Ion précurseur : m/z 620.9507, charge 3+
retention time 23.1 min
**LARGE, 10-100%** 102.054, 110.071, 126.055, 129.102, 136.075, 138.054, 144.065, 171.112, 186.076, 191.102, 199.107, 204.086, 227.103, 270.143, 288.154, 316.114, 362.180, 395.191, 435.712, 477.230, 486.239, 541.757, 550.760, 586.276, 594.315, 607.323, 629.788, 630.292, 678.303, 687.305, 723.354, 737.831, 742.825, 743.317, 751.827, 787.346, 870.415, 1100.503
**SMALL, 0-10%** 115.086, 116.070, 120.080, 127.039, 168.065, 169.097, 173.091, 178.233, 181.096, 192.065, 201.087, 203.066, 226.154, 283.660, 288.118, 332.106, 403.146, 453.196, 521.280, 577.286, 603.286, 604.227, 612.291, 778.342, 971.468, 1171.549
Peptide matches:
1) VRNSHEFTEASDEAPTA [0.99]
Mods: none
Molecular formula: C77H117N23O31
Intensity explained: 75%
Source protein: Allergen Cr-PI (LOC103514781, A0A1S4EI64)
Location: 836-852
Measured neutral mass: 1859.830 Da
Order taken from the database: V1-H5, T16-A17
Marked peaks: 191.102: y2; 288.154: y3; 594.315: b5; 723.354: b6; 362.180: b6(2+); 870.415: b7; 435.712: b7(2+); 971.468: b8; 486.239: b8(2+); 1100.503: b9; 550.760: b9(2+); 1171.549: b10; 586.276: b10(2+); 629.788: b11(2+); 687.305: b12(2+); 751.827: b13(2+); 787.346: b14(2+); 173.091: y2-H2O; 270.143: y3-H2O; 743.317: y8-H2O; 120.080: b2-NH3(2+); 577.286: b5-NH3; 477.230: b8-H2O(2+); 541.757: b9-H2O(2+); 678.303: b12-H2O(2+); 742.825: b13-H2O(2+); 778.342: b14-H2O(2+); 169.097: AP internal; 171.112: PT-CO internal; 181.096: PT-H2O internal; 199.107: PT internal; 201.087: EA internal; 203.066: SD internal; 288.118: EAS internal; 316.114: DEA internal; 332.106: SDE internal; 403.146: EASD internal; 102.054: imm E; 110.071: imm H; 630.292: b11(2+) M+1

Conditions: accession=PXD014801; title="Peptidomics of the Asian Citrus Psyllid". Organism of origin: Diaphorina citri. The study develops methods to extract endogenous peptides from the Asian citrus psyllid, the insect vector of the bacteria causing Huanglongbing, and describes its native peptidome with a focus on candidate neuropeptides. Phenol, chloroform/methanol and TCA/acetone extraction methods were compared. Which protease was used? None; the peptides were measured undigested. The instrument was Orbitrap Fusion Lumos.